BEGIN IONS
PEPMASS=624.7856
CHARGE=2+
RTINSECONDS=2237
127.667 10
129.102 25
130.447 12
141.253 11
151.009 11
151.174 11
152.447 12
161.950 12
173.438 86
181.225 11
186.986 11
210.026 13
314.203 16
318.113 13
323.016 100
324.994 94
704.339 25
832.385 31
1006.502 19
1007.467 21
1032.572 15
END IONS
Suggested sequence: MGEVQTAQDNR
Estimated probability: 90%
Modifications: none; Chemical formula: C48H81N17O20S; Monoisotopic mass: 1247.5564 Da; Error: +0.2 ppm; Matched intensity: 12%; Bond coverage: 3 of 10; Protein match: Deuterosome assembly protein 1 (Deup1, Q7M6Y5); Residues: 299-309; Protein's organism: Mus musculus; Measured neutral mass: 1247.557 Da
Ion assignments: {"318.11": "b3", "704.34": "y6", "832.39": "y7"}

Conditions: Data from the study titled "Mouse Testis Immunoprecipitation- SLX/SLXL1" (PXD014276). Origin (species): Mus musculus. Sample details: material: testis lysate; treatment: SLX/SLXL1 antibody immunoprecipitation. The digesting enzyme was trypsin. Spectra were acquired by HCD fragmentation.